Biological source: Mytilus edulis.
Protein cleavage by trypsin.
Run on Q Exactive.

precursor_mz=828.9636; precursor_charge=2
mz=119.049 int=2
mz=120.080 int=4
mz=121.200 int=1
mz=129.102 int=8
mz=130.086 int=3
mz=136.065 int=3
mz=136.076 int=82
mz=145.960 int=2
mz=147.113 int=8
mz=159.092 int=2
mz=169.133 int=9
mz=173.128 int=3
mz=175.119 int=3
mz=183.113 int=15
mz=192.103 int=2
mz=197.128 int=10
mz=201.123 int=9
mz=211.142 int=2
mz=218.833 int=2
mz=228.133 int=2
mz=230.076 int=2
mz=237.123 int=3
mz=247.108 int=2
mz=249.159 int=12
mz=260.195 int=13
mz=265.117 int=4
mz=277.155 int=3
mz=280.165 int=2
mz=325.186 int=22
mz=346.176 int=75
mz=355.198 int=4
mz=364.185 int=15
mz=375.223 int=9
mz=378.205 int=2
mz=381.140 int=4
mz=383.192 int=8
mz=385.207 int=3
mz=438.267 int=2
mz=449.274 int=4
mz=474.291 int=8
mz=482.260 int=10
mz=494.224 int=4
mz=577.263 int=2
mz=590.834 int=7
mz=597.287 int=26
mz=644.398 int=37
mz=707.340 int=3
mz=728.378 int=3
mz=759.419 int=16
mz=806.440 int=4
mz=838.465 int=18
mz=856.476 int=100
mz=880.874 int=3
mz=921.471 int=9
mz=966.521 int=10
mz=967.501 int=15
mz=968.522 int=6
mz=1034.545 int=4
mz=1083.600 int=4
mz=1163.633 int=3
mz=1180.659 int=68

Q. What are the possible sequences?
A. VTYLPVQPN[Deamidated]GIVDLK (prob. 99%)

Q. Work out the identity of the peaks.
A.
147.113  y1
260.195  y2
375.223  y3
474.291  y4
644.398  y6
759.419  y7
856.476  y8
1083.600  y10
1180.659  y11
590.834  y11(2+)
201.123  b2
364.185  b3
129.102  y1-H2O
130.086  y1-NH3
838.465  y8-H2O
966.521  y9-H2O
967.501  y9-NH3
1163.633  y11-NH3
183.113  b2-H2O
346.176  b3-H2O
173.128  a2
169.133  internal PV-CO
197.128  internal PV
211.142  internal LP
228.133  internal VQ
237.123  internal TY-CO
247.108  internal TY-H2O
249.159  internal YL-CO
265.117  internal TY
277.155  internal YL
325.186  internal PVQ
383.192  internal PN[Deamidated]GI
385.207  internal N[Deamidated]GIV
482.260  internal PN[Deamidated]GIV
597.287  internal PN[Deamidated]GIVD
136.076  imm. Y

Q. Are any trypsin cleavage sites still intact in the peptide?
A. No site was missed.